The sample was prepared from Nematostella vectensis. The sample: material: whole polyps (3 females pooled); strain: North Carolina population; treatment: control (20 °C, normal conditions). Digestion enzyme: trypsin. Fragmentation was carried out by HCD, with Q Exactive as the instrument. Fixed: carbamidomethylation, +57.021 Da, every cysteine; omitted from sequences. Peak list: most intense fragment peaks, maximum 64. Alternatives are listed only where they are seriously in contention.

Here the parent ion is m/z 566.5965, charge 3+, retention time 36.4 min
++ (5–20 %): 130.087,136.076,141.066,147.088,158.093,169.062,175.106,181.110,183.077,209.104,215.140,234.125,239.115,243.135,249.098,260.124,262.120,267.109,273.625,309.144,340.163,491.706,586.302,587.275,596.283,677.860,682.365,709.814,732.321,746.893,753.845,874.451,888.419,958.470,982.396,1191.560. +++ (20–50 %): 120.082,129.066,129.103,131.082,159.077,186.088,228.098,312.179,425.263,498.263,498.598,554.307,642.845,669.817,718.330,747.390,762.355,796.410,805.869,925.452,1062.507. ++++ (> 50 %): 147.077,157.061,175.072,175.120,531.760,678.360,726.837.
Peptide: SSANFEHENQELHR
ID confidence: high
Mods: none
Chemical formula: C70H104N24O26
Theoretical neutral mass: 1696.7554 Da
Precursor error: +7.2 ppm
Intensity explained: 67%
Bond coverage: 13 of 13
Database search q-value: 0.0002
Protein match: CEP250 coiled coil domain-containing protein (NEMVEDRAFT_v1g165346, A7S1K9)
Taxon: Nematostella vectensis
Residues whose order the peaks leave open: none
Matched peaks: {"F immonium": 120.082, "internal-SA-CO": 131.082, "internal-SA-H2O": 141.066, "a(2)": 147.077, "b(2)-H2O": 157.061, "y(1)-NH3": 158.093, "internal-SA": 159.077, "b(2)": 175.072, "y(1)": 175.120, "internal-AN": 186.088, "internal-EL-CO": 215.140, "b(3)-H2O": 228.098, "internal-NF-CO": 234.125, "internal-EH-CO": 239.115, "internal-EL": 243.135, "internal-EH-H2O": 249.098, "internal-NF": 262.120, "internal-EH": 267.109, "y(2)": 312.179, "y(3)": 425.263, "y(8)²⁺": 531.760, "y(4)": 554.307, "y(9)-H2O²⁺": 587.275, "y(9)²⁺": 596.283, "y(10)²⁺": 669.817, "y(5)": 682.365, "y(11)-NH3²⁺": 718.330, "y(11)²⁺": 726.837, "y(12)-NH3²⁺": 753.845, "y(12)²⁺": 762.355, "y(6)": 796.410, "y(13)²⁺": 805.869, "y(7)": 925.452, "y(8)": 1062.507, "y(9)": 1191.560}